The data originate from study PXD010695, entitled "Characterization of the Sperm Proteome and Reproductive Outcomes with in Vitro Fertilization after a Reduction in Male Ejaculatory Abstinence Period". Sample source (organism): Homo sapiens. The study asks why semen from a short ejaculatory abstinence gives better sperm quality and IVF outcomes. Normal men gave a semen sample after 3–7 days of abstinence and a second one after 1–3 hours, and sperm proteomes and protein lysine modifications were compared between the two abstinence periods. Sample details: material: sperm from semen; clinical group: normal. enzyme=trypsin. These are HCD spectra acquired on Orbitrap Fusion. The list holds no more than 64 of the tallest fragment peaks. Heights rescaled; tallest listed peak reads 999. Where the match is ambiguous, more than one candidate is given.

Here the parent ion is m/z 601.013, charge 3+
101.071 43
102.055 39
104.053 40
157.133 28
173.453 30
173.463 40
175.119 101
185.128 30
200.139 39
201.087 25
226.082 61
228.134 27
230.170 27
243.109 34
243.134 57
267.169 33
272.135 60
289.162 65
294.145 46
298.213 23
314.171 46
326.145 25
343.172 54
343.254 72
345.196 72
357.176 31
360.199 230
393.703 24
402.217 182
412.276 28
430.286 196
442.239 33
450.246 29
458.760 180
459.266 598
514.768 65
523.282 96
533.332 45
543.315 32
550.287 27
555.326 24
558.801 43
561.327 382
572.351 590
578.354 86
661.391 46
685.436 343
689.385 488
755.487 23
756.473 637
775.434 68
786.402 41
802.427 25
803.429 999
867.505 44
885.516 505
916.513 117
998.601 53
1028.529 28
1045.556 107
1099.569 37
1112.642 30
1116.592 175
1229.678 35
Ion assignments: 175.12: y1 | 289.16: y2 | 360.20: y3 | 459.27: y4 | 572.35: y5 | 685.44: y6 | 756.47: y7 | 885.52: y8 | 998.60: y9 | 1112.64: y10 | 343.25: b1 | 430.29: b2 | 561.33: b3 | 689.39: b4 | 803.43: b5 | 916.51: b6 | 1045.56: b7 | 1116.59: b8 | 1229.68: b9 | 272.14: y2-NH3 | 343.17: y3-NH3 | 442.24: y4-NH3 | 555.33: y5-NH3 | 867.51: y8-H2O | 412.28: b2-H2O | 543.32: b3-H2O | 786.40: b5-NH3 | 1028.53: b7-NH3 | 1099.57: b8-NH3 | 533.33: a3 | 661.39: a4 | 775.43: a5 | 157.13: internal AL-CO | 185.13: internal AL | 200.14: internal NL-CO | 201.09: internal EA | 228.13: internal NL | 243.11: internal QN | 243.13: internal LE | 298.21: internal ALL | 314.17: internal LEA | 357.18: internal NLE | 101.07: imm Q | 102.06: imm E | 104.05: imm M | 230.17: whole tag
Candidate: [+229.1629]-ISMQNLEALLVANR
Chance of being right: 99%
Modified residues: a TMT 6/10/11-plex tag on the N-terminus
Molecular formula: C75[13C]4H138N21[15N]O23S
Bond coverage: 13 of 13
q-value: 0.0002
Protein: Testis-specific gene 10 protein (TSGA10, Q9BZW7)
Organism: Homo sapiens